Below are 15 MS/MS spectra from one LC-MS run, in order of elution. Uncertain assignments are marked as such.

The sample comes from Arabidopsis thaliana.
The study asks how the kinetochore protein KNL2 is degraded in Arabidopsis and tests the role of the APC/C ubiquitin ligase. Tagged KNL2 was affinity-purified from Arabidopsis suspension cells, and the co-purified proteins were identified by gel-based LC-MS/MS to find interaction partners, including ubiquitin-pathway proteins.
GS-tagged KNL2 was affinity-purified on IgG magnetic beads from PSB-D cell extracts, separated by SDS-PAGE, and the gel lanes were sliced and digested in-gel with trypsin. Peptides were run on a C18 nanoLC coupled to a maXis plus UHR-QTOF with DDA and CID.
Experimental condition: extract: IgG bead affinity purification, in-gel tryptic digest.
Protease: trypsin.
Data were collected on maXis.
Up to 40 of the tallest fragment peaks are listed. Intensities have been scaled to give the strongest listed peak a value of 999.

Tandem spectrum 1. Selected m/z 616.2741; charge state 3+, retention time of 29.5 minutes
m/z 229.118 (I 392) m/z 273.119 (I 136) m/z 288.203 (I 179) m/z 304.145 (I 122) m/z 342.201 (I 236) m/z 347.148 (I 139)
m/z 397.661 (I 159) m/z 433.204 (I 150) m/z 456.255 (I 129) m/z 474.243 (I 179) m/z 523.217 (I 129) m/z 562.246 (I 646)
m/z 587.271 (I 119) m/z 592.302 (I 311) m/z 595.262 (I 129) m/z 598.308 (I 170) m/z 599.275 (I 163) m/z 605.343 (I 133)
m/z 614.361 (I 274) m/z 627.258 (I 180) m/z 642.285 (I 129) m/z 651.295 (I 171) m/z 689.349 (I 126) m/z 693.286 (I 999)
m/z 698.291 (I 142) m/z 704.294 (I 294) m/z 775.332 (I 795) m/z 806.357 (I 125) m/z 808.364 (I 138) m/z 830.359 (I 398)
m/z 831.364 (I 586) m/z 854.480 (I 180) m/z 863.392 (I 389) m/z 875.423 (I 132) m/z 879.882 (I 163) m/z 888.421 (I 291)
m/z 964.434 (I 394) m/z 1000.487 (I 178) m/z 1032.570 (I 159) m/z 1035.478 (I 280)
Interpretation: ANSC[+57.0215]IEHATGIMEEER
Probability: 0.99
Also possible: none close
Mods: carbamidomethylation on C4; Calculated mass: 1845.7985 Da; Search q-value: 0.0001
Ion assignments:
273.119	b3
347.148	y5 2+
397.661	b7-H2O 2+
433.204	y3
562.246	y4
642.285	y11-H2O 2+
651.295	y11 2+
693.286	y5
831.364	y14 2+
863.392	y7
879.882	y15-NH3 2+
964.434	y8
1035.478	y9

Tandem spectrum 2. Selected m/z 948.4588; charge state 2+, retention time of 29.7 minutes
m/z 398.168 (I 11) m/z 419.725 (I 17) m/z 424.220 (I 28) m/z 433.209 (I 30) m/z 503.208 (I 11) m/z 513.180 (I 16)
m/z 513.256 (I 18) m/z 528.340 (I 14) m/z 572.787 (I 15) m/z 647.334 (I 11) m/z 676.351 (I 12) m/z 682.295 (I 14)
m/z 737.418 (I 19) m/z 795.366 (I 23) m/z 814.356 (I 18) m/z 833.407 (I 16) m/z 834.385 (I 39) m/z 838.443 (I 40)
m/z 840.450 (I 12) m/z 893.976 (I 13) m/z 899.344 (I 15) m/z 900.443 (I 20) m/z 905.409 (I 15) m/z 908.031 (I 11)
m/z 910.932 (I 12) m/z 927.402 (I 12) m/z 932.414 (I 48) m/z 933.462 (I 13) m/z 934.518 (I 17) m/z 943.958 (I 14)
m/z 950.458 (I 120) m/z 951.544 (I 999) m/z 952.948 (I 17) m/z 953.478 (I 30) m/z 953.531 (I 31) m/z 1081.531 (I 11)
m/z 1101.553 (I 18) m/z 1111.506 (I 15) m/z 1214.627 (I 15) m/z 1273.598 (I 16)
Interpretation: TENEAHIQNEALLEER
Probability: 0.90
Also possible: none close
Mods: none; Calculated mass: 1894.9021 Da; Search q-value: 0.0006
Ion assignments:
433.209	y3
676.351	y11 2+
795.366	b7
833.407	y14 2+
905.409	b8-H2O
1101.553	y9
1214.627	y10

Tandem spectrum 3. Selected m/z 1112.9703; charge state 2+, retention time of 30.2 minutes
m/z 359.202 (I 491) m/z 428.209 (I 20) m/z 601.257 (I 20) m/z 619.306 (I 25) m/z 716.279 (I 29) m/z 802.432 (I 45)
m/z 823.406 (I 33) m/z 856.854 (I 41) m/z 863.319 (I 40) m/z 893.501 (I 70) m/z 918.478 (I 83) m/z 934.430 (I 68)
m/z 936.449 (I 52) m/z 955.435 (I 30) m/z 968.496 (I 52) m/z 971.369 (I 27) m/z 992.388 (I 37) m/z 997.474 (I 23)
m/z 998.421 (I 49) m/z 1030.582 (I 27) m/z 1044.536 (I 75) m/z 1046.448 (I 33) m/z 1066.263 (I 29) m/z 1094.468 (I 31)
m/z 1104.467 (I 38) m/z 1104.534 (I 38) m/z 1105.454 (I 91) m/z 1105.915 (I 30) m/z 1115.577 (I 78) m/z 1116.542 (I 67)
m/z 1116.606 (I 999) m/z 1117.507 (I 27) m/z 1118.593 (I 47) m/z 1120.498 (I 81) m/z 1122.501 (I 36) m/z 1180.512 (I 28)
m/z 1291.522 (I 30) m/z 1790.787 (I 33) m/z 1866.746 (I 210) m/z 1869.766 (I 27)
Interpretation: TQQAGDDM[+15.9949]EIGEEEM[+15.9949]AVPSR
Probability: 0.90
Also possible: none close
Mods: oxidation on M8 and oxidation on M15; Calculated mass: 2223.9260 Da; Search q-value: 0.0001
Ion assignments:
359.202	y3
601.257	b6
716.279	b7
863.319	b8
934.430	y8
998.421	y18 2+
1046.448	y9-NH3
1104.467	precursor-NH3 2+
1105.454	b10
1120.498	y10
1291.522	b12
1866.746	b17

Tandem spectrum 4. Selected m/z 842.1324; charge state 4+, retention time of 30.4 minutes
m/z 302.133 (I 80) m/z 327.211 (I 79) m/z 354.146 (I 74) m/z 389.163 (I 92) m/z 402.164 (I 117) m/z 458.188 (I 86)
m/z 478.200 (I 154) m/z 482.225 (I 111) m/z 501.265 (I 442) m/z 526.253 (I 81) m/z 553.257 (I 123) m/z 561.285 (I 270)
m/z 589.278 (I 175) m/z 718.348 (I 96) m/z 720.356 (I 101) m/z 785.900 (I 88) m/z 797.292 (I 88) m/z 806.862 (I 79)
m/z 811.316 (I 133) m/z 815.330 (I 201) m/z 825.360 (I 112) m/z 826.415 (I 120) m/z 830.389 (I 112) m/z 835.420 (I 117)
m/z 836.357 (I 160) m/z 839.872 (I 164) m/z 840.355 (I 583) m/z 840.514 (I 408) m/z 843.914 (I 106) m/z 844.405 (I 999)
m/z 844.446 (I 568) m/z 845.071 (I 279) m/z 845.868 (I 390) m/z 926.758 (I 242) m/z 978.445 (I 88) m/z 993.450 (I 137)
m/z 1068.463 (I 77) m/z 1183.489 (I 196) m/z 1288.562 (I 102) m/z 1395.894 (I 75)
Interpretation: AETSSLFNSEQNNQQPQTHSSMEKPQFDR
Probability: 0.60
Also possible: other (0.40)
Ion assignments:
302.133	b3
389.163	b4
458.188	b5-H2O
561.285	a6
589.278	b6
718.348	b7-H2O
844.405	y14 2+
1288.562	b23 2+

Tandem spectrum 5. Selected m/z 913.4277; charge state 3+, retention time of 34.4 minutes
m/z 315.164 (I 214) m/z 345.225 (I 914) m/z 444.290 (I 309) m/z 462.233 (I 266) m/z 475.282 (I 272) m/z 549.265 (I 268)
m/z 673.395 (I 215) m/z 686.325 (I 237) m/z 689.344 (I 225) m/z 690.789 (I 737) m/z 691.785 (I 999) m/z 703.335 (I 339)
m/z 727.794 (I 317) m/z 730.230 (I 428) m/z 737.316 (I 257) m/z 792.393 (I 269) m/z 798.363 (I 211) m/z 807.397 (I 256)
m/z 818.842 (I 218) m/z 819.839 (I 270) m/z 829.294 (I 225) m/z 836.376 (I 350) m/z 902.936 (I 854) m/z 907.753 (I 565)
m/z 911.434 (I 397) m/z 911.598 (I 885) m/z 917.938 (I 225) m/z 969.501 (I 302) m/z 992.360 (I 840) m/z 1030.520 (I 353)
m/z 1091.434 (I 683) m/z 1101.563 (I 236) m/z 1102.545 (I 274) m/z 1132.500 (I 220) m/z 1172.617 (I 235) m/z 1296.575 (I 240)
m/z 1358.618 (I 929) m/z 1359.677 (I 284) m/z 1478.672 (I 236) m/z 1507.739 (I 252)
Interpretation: GSGVC[+57.0215]HDDSGPTVNATTIDELHSLQK
Probability: 0.60
Also possible: other (0.40)
Ion assignments:
475.282	y4
727.794	b15 2+
819.839	b17-H2O 2+
907.753	precursor-NH3 3+
969.501	y8
1132.500	b22 2+
1296.575	b25 2+

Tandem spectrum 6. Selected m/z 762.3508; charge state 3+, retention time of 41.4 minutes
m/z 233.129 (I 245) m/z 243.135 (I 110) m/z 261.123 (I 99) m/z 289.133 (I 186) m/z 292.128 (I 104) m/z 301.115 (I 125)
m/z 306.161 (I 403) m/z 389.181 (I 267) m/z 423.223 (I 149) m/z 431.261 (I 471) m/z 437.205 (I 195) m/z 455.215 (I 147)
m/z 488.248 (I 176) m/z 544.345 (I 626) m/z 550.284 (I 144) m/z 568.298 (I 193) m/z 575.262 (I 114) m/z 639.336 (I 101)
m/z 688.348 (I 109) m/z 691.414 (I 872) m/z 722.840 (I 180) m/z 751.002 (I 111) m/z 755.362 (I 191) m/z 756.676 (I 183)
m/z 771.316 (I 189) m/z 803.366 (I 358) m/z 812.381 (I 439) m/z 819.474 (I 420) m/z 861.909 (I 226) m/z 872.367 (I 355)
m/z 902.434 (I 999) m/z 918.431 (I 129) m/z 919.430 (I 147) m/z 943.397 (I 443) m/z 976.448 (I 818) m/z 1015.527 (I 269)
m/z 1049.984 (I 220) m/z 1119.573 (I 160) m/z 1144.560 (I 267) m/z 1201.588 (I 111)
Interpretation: WFNDVNSSDISDKC[+57.0215]EDILK
Probability: 0.90
Also possible: none close
Mods: carbamidomethylation on C14; Calculated mass: 2284.0318 Da; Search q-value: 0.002
Ion assignments:
306.161	a2
755.362	y13 2+
756.676	precursor-NH3 3+
812.381	y14 2+
861.909	y15 2+
919.430	y16 2+
976.448	y17 2+
1049.984	y18 2+

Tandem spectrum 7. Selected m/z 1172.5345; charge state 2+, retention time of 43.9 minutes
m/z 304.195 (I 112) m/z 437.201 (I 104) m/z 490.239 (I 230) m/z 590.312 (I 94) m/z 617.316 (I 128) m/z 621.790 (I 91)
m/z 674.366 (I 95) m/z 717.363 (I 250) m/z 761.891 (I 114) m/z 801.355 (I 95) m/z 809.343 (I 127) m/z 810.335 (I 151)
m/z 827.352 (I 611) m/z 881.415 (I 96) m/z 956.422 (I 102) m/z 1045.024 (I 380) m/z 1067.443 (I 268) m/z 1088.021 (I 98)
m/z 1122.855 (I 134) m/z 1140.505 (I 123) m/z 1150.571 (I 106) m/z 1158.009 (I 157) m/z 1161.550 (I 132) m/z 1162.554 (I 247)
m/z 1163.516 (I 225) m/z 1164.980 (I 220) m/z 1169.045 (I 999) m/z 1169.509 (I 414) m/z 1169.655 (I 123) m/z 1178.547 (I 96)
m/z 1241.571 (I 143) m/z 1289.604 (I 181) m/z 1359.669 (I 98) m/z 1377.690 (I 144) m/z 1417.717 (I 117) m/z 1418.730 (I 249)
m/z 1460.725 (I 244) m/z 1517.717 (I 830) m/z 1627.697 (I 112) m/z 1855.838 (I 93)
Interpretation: YSDVSQFPEGSSTEIQVWER
Probability: 0.60
Also possible: other (0.40)
Ion assignments:
490.239	y3
717.363	y5
809.343	b7-H2O
810.335	b7-NH3
827.352	b7
1163.516	precursor-H2O 2+
1517.717	y13
1627.697	b15

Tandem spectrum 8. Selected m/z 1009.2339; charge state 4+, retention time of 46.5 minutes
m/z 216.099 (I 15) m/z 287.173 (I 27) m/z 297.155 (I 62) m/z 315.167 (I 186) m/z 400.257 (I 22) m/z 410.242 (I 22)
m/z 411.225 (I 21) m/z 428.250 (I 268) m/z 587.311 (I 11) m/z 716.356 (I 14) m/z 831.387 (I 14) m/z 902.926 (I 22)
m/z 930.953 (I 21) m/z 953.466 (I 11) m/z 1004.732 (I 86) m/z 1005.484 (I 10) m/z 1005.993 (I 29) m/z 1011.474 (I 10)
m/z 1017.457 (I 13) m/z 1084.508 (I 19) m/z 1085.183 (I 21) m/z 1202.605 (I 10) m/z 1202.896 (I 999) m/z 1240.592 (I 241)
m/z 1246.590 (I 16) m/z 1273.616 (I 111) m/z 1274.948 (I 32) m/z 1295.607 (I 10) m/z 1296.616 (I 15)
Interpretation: NTVIPEEPMFRPEFPSQEPEHDVVIVGEDESPIDR
Probability: 0.90
Also possible: none close
Mods: none; Calculated mass: 4032.9051 Da; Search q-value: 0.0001
Ion assignments:
216.099	b2
287.173	a3
297.155	b3-H2O
315.167	b3
400.257	a4
410.242	b4-H2O
411.225	b4-NH3
428.250	b4
587.311	y5
716.356	y6
831.387	y7
953.466	y17 2+
1004.732	precursor-H2O 4+
1011.474	b9
1017.457	y9
1084.508	y28 3+
1202.896	y31 3+
1240.592	y32 3+
1246.590	b21 2+
1273.616	y33 3+

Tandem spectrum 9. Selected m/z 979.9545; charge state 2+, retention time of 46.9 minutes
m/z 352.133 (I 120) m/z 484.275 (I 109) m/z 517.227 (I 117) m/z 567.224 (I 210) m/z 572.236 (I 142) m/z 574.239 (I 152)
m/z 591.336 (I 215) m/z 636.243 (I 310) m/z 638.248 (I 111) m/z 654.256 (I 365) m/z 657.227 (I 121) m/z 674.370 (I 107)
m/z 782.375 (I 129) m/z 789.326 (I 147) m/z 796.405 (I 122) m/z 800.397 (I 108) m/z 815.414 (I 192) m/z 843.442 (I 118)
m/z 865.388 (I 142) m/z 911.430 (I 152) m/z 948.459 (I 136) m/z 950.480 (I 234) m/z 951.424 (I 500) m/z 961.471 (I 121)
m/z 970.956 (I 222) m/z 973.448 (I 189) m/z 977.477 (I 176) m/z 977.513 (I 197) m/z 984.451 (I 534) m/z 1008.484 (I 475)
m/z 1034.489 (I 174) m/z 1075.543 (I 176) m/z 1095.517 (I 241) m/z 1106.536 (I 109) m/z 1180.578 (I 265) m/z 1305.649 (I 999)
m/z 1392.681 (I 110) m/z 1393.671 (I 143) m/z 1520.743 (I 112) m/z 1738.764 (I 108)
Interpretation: FM[+15.9949]GSGASPLSPDVM[+15.9949]DFLR
Probability: 0.90
Also possible: none close
Mods: oxidation on M2 and oxidation on M14; Calculated mass: 1957.8914 Da; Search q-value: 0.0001
Ion assignments:
352.133	b3
567.224	b6
636.243	b7-H2O
654.256	b7
796.405	y6
800.397	b9-CH4SO
911.430	y7
951.424	b10
970.956	precursor-H2O 2+
1008.484	y8
1095.517	y9
1305.649	y11
1392.681	y12
1520.743	y14

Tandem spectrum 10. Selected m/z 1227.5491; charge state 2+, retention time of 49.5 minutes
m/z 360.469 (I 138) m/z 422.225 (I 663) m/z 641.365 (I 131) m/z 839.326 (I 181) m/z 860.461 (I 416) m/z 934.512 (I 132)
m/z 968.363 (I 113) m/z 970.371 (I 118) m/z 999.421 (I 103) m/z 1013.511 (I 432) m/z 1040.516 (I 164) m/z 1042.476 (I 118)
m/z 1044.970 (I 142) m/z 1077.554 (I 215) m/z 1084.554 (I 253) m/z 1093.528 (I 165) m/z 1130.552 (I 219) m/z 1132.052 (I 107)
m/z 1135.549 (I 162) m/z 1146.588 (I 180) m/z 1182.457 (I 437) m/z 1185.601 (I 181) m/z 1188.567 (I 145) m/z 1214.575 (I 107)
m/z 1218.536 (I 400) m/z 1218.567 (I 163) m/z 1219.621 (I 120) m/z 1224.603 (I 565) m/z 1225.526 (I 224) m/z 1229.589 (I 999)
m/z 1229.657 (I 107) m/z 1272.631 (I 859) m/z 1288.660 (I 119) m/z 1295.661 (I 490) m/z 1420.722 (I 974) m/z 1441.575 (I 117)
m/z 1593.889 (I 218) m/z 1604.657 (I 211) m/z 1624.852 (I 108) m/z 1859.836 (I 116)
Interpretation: SLFC[+57.0215]SEDEDVSTAYTDLVTSSK
Probability: 0.90
Also possible: none close
Mods: carbamidomethylation on C4; Calculated mass: 2453.0792 Da; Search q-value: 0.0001
Ion assignments:
422.225	y4
839.326	b7
968.363	b8
1013.511	y9
1084.554	y10
1182.457	b10
1185.601	y11
1218.536	precursor-H2O 2+
1272.631	y12
1441.575	b13
1604.657	b14
1859.836	y17

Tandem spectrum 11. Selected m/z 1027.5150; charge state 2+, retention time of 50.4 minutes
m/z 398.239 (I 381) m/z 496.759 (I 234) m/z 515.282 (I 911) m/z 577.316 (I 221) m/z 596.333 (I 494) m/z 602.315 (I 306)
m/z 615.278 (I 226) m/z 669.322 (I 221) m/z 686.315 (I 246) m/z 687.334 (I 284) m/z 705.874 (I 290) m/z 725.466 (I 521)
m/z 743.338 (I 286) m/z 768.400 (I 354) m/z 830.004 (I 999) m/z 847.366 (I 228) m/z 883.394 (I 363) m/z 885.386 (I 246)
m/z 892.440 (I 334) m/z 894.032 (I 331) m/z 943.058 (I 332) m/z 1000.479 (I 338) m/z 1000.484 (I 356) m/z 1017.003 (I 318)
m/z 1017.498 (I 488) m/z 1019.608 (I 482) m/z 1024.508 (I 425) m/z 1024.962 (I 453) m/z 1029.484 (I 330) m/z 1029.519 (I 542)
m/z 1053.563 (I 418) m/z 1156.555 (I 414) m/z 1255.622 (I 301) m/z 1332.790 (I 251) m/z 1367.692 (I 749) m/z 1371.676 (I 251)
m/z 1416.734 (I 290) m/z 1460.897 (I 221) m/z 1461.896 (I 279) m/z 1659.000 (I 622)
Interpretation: ADWELALVETASNLEHQK
Probability: 0.90
Also possible: none close
Mods: none; Calculated mass: 2053.0116 Da; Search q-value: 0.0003
Ion assignments:
615.278	b5
686.315	b6
768.400	y6
1156.555	y10
1255.622	y11

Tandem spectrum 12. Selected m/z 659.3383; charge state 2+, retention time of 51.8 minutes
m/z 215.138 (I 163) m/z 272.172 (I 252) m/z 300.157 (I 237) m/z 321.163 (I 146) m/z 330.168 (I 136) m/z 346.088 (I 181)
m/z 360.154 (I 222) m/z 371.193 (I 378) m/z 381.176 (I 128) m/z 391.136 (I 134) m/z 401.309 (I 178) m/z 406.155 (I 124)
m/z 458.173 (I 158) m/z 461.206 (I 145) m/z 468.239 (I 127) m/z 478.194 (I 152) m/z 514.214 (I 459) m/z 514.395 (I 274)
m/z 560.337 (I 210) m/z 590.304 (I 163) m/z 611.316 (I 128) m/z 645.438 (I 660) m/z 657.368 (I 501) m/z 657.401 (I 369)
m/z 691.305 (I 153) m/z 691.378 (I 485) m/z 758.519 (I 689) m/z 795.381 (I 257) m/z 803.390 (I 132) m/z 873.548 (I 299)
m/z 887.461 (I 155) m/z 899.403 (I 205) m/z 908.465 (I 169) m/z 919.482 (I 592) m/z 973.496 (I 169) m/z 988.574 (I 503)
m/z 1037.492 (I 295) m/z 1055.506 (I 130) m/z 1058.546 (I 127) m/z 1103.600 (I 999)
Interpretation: [-17.0265]-QSSLDLMTQALK
Probability: 0.90
Also possible: none close
Mods: cyclisation to pyroglutamate on the N-terminus; Calculated mass: 1316.6646 Da; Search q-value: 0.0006
Ion assignments:
381.176	b4-H2O
514.214	b5
560.337	y5
691.378	y6
919.482	y8

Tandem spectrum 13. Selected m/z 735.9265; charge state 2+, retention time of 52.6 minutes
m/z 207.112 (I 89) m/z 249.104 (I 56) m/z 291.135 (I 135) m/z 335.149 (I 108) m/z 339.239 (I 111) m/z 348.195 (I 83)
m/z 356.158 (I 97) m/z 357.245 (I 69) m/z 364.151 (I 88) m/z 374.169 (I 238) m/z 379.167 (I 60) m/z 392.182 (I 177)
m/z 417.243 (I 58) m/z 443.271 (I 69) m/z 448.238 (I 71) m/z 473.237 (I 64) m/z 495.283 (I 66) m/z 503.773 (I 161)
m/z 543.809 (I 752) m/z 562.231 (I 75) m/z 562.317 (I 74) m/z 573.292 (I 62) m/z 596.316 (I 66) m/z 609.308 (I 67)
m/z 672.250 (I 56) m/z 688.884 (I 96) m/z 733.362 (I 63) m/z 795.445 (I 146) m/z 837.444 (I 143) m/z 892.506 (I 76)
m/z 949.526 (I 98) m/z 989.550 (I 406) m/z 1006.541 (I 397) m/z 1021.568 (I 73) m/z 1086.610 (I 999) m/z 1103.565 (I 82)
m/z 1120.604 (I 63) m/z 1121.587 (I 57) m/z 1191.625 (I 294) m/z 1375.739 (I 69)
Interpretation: LGTLPPGLITFWR
Probability: 0.90
Also possible: none close
Mods: none; Calculated mass: 1469.8395 Da; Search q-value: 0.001
Ion assignments:
495.283	y8 2+
543.809	y9 2+
892.506	y7
989.550	y8
1086.610	y9

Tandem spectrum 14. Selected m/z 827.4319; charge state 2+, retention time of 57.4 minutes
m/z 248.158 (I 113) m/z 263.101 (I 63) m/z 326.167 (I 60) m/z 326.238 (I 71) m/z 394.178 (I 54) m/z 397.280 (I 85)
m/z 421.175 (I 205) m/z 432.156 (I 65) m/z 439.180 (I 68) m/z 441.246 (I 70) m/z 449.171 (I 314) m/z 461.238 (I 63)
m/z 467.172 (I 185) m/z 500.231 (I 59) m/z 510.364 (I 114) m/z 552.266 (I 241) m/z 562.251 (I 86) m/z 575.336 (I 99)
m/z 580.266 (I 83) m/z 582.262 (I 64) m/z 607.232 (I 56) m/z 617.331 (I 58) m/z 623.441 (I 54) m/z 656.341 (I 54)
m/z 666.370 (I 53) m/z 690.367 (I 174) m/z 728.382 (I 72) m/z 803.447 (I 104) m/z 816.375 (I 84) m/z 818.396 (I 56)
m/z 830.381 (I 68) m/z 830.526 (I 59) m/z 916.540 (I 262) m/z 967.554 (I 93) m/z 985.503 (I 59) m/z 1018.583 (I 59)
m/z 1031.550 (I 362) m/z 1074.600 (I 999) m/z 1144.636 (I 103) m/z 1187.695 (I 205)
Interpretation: ESSYIGTLIDDLVTK
Probability: 0.99
Also possible: none close
Mods: none; Calculated mass: 1652.8509 Da; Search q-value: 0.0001
Ion assignments:
248.158	y2
439.180	a4
449.171	b4-H2O
467.172	b4
552.266	a5
562.251	b5-H2O
575.336	y5
580.266	b5
690.367	y6
803.447	y7
916.540	y8
1074.600	y10
1187.695	y11

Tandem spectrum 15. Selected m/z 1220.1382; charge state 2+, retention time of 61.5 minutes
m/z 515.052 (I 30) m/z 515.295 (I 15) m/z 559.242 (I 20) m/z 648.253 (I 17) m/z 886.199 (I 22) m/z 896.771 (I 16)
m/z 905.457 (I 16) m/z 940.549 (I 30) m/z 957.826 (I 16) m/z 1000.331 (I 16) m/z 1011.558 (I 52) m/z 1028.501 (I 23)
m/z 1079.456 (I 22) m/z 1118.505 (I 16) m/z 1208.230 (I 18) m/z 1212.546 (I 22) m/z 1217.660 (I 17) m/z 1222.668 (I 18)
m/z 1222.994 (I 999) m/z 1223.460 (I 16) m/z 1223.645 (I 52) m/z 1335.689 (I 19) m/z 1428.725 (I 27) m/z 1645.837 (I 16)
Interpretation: GLISVEDLLAPLEGQPGFNDLNK
Probability: 0.60
Also possible: other (0.40)
Ion assignments:
940.549	b9
1011.558	b10
1428.725	y13